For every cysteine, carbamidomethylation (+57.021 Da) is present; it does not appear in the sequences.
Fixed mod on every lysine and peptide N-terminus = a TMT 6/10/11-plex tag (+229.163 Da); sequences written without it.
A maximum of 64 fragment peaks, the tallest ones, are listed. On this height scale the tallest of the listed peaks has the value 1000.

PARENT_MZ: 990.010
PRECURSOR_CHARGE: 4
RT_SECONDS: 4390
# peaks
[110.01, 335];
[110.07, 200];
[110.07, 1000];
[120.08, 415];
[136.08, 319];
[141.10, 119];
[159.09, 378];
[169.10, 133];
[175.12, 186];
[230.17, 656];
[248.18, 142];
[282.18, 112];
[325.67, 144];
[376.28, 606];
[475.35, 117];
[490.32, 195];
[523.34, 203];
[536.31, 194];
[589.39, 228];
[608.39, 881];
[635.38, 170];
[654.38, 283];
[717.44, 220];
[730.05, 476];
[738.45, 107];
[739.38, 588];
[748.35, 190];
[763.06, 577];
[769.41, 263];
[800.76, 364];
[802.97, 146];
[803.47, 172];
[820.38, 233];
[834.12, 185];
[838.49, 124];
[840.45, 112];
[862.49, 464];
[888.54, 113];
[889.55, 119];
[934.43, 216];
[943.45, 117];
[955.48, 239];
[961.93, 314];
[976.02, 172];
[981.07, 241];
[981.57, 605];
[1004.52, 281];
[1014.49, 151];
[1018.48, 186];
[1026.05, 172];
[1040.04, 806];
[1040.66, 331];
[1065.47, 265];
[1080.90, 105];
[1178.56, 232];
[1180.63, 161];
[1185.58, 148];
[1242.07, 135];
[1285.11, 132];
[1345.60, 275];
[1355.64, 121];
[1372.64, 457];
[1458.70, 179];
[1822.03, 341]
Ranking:
1. LVTISKDPYEACDGAHALVICTEWDMFK (secure)
Modifications: only the fixed ones
Monoisotopic mass: 3956.0131 Da
Matched intensity: 51%
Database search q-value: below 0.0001
Taxon: Mus musculus
Observed mass: 3956.011 Da
Order taken from the database: L1-D7, P8-Y9, C12-D13, T22-E23
Fragment assignments: imm H at 110.07 | b7++ at 608.39 | b15++ at 1040.04 | whole tag at 230.17 | y1+ at 376.28 | b16+++ at 739.38 | b17+++ at 763.06 | imm F at 120.08 | imm W at 159.09 | b18+++ at 800.76 | imm Y at 136.08 | y3+ at 654.38 | b14++ at 1004.52 | y8+ at 1345.60 | y4+ at 769.41 | y5+ at 955.48 | y2+ at 523.34 | y9+ at 1458.70 | b10++ isotope at 803.47 | b13++ at 976.02 | y7+ at 1185.58 | b10++ at 802.97 | b11++ at 838.49 | b9++ at 738.45
Probable co-eluting peptide: VDSGCWMLYEQPNFAGCQYFLR/3 at m/z 990.79, with y1+ at 175.12 | b5+ at 748.35 | b6+ at 934.43 | y7+ at 943.45 | y8+ at 1014.49 | b7+ at 1065.47 | b8+ at 1178.56 | y11+ at 1372.64

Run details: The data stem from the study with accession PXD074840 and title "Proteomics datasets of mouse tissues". Species: Mus musculus. Experimental condition: strain: C57BL/6N; sex: male and female mixed in TMT set. The digesting enzyme was trypsin. Data were collected with HCD fragmentation on Orbitrap Exploris 240.